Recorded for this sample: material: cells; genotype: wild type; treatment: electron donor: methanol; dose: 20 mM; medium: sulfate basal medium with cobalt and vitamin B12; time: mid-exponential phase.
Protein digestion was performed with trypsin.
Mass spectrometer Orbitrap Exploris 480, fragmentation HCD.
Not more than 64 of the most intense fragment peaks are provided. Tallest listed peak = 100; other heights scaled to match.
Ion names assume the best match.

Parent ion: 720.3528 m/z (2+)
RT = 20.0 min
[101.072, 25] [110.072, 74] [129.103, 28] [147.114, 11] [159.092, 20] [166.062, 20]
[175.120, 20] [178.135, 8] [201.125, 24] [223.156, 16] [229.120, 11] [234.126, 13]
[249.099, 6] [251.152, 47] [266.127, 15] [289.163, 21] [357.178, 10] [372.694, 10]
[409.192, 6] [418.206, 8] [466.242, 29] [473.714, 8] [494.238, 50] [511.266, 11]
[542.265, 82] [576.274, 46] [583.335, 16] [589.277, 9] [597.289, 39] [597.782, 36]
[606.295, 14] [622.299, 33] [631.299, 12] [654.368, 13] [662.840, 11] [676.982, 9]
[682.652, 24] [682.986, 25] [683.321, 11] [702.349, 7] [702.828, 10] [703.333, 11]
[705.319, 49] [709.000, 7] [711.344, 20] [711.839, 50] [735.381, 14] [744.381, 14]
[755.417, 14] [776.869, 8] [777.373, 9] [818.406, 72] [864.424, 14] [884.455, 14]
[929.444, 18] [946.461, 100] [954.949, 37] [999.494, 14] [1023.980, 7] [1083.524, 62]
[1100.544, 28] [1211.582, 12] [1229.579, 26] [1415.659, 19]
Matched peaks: 175.120 is y1, 289.163 is y2, 418.206 is y3, 576.274 is y5, 705.319 is y6, 818.406 is y7, 946.461 is y8, 1083.524 is y9, 542.265 is y9 2+, 1211.582 is y10, 606.295 is y10 2+, 662.840 is y11 2+, 229.120 is b2, 357.178 is b3, 494.238 is b4, 622.299 is b5, 735.381 is b6, 864.424 is b7, 929.444 is y8-NH3, 597.289 is y10-H2O 2+, 597.782 is y10-NH3 2+, 201.125 is a2, 466.242 is a4, 711.344 is precursor-H2O 2+, 711.839 is precursor-NH3 2+, 266.127 is int(QH), 101.072 is imm(Q), 110.072 is imm(H)
Sequence: DLQHQLEGTENR
Posterior probability: 99%
Mods: none; Error: +7.6 ppm; Explained intensity: 64%; Bond coverage: 10 of 11; From protein: LemA family protein (C3Y92_07790, A0A4P6HJT9); Residues: 129-140; Residues the ladder does not order: G8-T9